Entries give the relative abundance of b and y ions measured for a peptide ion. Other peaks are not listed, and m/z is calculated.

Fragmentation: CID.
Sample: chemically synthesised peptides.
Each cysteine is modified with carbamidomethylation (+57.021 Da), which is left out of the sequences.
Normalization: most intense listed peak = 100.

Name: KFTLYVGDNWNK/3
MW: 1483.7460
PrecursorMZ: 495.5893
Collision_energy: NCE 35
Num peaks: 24
147.113 2 y1+
261.156 4 y2+
276.171 1 b2+
281.143 1 y4++
327.186 8 b5++
338.656 3 y5++
367.167 46 y6++
377.218 60 b3+
405.231 23 b7++
416.701 45 y7++
447.235 11 y3+
462.745 9 b8++
490.302 29 b4+
519.766 7 b9++
561.278 8 y4+
612.806 4 b10++
653.366 100 b5+
669.828 33 b11++
676.305 17 y5+
678.833 3 y11++
733.326 95 y6+
752.434 34 b6+
809.456 3 b7+
832.395 9 y7+

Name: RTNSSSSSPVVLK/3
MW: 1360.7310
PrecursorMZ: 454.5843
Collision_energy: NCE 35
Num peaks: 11
273.635 50 b5++
365.229 50 y7++
404.183 50 b8++
408.745 50 y8++
546.263 50 b5+
555.386 100 y5+
608.320 50 b12++
633.295 25 b6+
642.419 50 y6+
729.451 75 y7+
816.483 50 y8+

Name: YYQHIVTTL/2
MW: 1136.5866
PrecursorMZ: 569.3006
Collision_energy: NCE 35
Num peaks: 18
233.150 32 y2+
327.134 4 b2+
334.197 33 y3+
402.706 2 b6++
433.266 6 y4+
453.229 7 b7++
455.193 4 b3+
487.769 5 y8++
503.753 55 b8++
546.350 12 y5+
592.251 5 b4+
683.409 4 y6+
705.336 20 b5+
804.404 100 b6+
811.467 11 y7+
905.452 48 b7+
974.531 1 y8+
1006.499 14 b8+

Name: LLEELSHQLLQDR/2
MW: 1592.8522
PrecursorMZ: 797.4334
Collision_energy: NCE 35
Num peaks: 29
227.175 1 b2+
290.146 4 y2+
356.218 4 b3+
418.204 15 y3+
455.249 4 y7++
485.261 12 b4+
498.765 3 y8++
531.289 28 y4+
532.293 7 b9++
555.307 9 y9++
598.345 5 b5+
619.828 18 y10++
644.373 37 y5+
684.349 41 y11++
685.377 4 b6+
710.378 1 b12++
740.891 13 y12++
772.431 49 y6+
822.436 13 b7+
909.490 61 y7+
950.494 26 b8+
996.522 100 y8+
1063.578 22 b9+
1109.606 28 y9+
1176.662 18 b10+
1238.649 10 y10+
1304.721 7 b11+
1367.691 10 y11+
1419.748 16 b12+

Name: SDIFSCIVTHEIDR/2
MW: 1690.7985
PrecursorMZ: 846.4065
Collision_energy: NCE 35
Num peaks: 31
290.146 3 y2+
316.150 5 b3+
403.230 9 y3+
435.227 4 y7++
463.219 4 b4+
491.769 2 y8++
532.273 23 y4+
550.251 3 b5+
571.785 9 y9++
580.774 3 b10++
615.301 28 y10++
645.295 16 b11++
669.331 41 y5+
688.835 36 y11++
701.837 9 b12++
745.377 100 y12++
759.351 5 b13++
770.379 75 y6+
802.891 13 y13++
823.365 15 b7+
869.448 66 y7+
922.434 6 b8+
982.532 37 y8+
1023.482 7 b9+
1142.562 37 y9+
1160.541 9 b10+
1229.594 47 y10+
1289.583 18 b11+
1376.663 13 y11+
1402.667 7 b12+
1517.694 22 b13+

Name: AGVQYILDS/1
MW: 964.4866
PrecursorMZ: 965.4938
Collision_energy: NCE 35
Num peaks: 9
356.193 3 b4+
447.245 2 y4+
519.256 17 b5+
610.308 9 y5+
632.340 67 b6+
738.367 5 y6+
745.424 75 b7+
837.435 3 y7+
860.451 100 b8+

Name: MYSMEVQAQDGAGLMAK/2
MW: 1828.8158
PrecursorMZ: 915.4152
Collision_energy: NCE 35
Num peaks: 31
295.111 3 b2+
349.190 21 y3+
382.143 5 b3+
462.274 8 y4+
519.296 38 y5+
590.333 9 y6+
594.806 2 y12++
642.226 15 b5+
647.354 37 y7+
724.847 11 y14++
741.295 40 b6+
762.381 45 y8+
768.363 22 y15++
849.895 6 y16++
869.353 35 b7+
890.440 58 y9+
940.390 24 b8+
961.477 98 y10+
1068.449 19 b9+
1089.536 100 y11+
1183.476 24 b10+
1188.604 61 y12+
1240.497 5 b11+
1311.534 24 b12+
1317.647 24 y13+
1368.556 6 b13+
1448.687 7 y14+
1481.640 24 b14+
1535.719 8 y15+
1612.680 17 b15+
1683.718 9 b16+

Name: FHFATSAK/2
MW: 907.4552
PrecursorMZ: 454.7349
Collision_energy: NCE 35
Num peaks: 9
285.135 74 b2+
305.182 1 y3+
381.682 38 b7++
406.230 3 y4+
432.203 11 b3+
477.267 13 y5+
624.335 100 y6+
761.394 1 y7+
762.357 4 b7+

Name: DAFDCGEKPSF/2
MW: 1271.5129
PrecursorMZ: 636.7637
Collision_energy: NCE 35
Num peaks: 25
187.071 2 b2+
253.118 7 y2+
332.669 4 y6++
334.140 10 b3+
350.171 83 y3+
412.684 3 y7++
449.167 18 b4+
462.182 3 b8++
470.197 2 y8++
478.266 88 y4+
510.708 3 b9++
543.732 93 y9++
554.224 16 b10++
579.250 6 y10++
607.309 9 y5+
609.197 28 b5+
664.330 35 y6+
666.219 7 b6+
795.261 100 b7+
824.361 41 y7+
923.356 100 b8+
939.388 55 y8+
1020.409 2 b9+
1086.456 10 y9+
1107.441 14 b10+

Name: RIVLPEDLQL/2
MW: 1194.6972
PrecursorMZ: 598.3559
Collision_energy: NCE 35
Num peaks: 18
260.160 11 y2+
270.192 2 b2+
369.261 18 b3+
373.245 3 y3+
412.237 15 b7++
468.779 55 b8++
482.345 81 b4+
488.271 3 y4+
532.809 100 b9++
579.398 7 b5+
617.314 2 y5+
708.440 8 b6+
714.367 52 y6+
823.467 35 b7+
827.451 12 y7+
926.519 1 y8+
936.551 32 b8+
1064.610 4 b9+

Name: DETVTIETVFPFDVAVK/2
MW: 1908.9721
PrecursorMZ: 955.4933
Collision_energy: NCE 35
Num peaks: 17
317.218 1 y3+
445.193 1 b4+
546.241 2 b5+
659.325 3 b6+
775.435 28 y7+
788.367 2 b7+
889.415 3 b8+
922.503 100 y8+
988.483 9 b9+
1021.572 9 y9+
1122.619 11 y10+
1135.552 4 b10+
1251.662 17 y11+
1364.746 2 y12+
1465.794 5 y13+
1593.768 1 b14+
1763.874 1 b16+

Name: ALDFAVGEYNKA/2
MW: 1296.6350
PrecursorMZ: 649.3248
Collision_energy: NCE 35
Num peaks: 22
218.150 3 y2+
300.155 10 b3+
332.193 5 y3+
426.217 1 y8++
447.224 7 b4+
495.256 17 y4+
499.751 2 y9++
518.261 33 b5+
557.264 8 y10++
604.801 69 b11++
613.806 13 y11++
617.329 100 b6+
624.299 11 y5+
674.351 10 b7+
681.320 70 y6+
780.389 32 y7+
803.393 27 b8+
851.426 19 y8+
966.457 11 b9+
998.494 12 y9+
1080.500 17 b10+
1113.521 16 y10+

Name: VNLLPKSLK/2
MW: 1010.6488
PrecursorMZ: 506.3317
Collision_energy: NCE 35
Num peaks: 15
147.113 2 y1+
214.119 43 b2+
260.197 2 y2+
327.203 53 b3+
347.229 5 y3+
399.776 13 y7++
440.287 13 b4+
456.797 46 y8++
475.324 2 y4+
572.377 100 y5+
685.461 46 y6+
752.466 2 b7+
798.545 46 y7+
865.551 10 b8+
912.588 5 y8+